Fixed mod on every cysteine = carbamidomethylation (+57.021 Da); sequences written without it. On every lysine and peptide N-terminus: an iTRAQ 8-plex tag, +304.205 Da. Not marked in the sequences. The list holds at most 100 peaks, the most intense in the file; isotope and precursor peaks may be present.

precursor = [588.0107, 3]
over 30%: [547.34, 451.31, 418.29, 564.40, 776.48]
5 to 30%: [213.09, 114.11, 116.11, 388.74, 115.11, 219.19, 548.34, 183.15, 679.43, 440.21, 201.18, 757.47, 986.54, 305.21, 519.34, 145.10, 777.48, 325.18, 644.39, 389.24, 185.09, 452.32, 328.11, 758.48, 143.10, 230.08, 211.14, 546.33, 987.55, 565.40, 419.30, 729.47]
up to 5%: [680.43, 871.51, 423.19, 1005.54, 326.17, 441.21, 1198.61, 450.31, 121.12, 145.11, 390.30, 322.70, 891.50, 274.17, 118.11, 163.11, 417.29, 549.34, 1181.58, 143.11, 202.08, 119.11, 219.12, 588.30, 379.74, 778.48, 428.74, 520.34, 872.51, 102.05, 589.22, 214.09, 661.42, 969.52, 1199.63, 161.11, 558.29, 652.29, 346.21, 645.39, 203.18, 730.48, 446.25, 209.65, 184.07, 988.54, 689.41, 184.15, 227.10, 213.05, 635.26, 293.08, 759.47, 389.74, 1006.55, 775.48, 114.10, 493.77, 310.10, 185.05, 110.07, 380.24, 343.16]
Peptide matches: {"LEPINDPDLK": "99%"}
Chemical formula: C65[13C]14H132N18[15N]2O24; Precursor error: -1.8 ppm; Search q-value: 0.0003; Species: Penaeus vannamei
Fragment matches:
451.31: y1
564.40: y2
679.43: y3
776.48: y4
388.74: y4 2+
891.50: y5
446.25: y5 2+
1005.54: y6
418.29: b1
547.34: b2
644.39: b3
757.47: b4
871.51: b5
986.54: b6
1198.61: b8
661.42: y3-H2O
379.74: y4-H2O 2+
969.52: b6-NH3
1181.58: b8-NH3
390.30: a1
519.34: a2
729.47: a4
183.15: PI-CO internal
185.09: DP-CO internal
202.08: ND-CO internal
211.14: PI internal
213.09: DP internal
227.10: EP internal
230.08: ND internal
325.18: PIN internal
326.17: PDL internal
328.11: DPD internal
343.16: IND internal
440.21: PIND internal
652.29: PINDPD internal
102.05: E immonium
305.21: tag ion
114.10: reporter ion
114.11: reporter ion
115.11: reporter ion
116.11: reporter ion
118.11: reporter ion
119.11: reporter ion
121.12: reporter ion
184.15: PI-CO internal 13C
214.09: DP internal 13C
380.24: y4-H2O 2+ 13C
389.24: y4 2+ 13C
389.74: y4 2+ 13C2
419.30: b1 13C
441.21: PIND internal 13C
452.32: y1 13C
548.34: b2 13C
549.34: b2 13C2
565.40: y2 13C
645.39: b3 13C
680.43: y3 13C
730.48: a4 13C
758.48: b4 13C
777.48: y4 13C
778.48: y4 13C2
872.51: b5 13C
987.55: b6 13C
988.54: b6 13C2
1006.55: y6 13C

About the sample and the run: Species: Penaeus vannamei. Conditions of this sample: material: hepatopancreas; treatment: white spot syndrome virus infection; time: 12 h post infection. The protease used was trypsin. The spectra were recorded on Q Exactive HF.